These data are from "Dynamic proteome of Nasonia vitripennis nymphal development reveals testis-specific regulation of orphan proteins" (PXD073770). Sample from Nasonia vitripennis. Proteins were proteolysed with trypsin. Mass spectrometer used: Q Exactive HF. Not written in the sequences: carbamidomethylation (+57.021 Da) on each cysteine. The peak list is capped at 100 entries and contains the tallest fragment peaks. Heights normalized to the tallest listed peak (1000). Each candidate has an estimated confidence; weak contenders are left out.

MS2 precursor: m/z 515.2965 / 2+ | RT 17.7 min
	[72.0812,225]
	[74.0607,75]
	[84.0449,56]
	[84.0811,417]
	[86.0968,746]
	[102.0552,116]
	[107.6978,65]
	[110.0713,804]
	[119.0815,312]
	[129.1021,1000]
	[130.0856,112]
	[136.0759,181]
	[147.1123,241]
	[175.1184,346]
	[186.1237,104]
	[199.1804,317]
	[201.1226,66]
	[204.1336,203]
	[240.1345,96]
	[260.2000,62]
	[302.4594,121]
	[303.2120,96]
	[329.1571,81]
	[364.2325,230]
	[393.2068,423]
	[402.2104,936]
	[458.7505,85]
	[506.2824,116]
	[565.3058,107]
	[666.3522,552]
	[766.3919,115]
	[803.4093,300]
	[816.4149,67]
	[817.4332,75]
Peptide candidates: {"LLHTFDRK": 0.99}
Elemental formula: C47H76N14O12 | Monoisotopic mass: 1028.5767 Da | Precursor mass error: +1.7 ppm | Bonds covered: 6 of 7 | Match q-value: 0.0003 | Measured neutral mass: 1028.578 Da | Order not shown by the fragments: F5-D6
What each peak is:
y1+: 147.1123
y2+: 303.2120
y4+: 565.3058
y5+: 666.3522
y6+: 803.4093
y6++: 402.2104
y7++: 458.7505
b3+: 364.2325
y1-H2O+: 129.1021
y1-NH3+: 130.0856
y6-H2O++: 393.2068
a2+: 199.1804
p-H2O++: 506.2824
immonium T: 74.0607
immonium K-NH3: 84.0811
immonium L/I: 86.0968
immonium H: 110.0713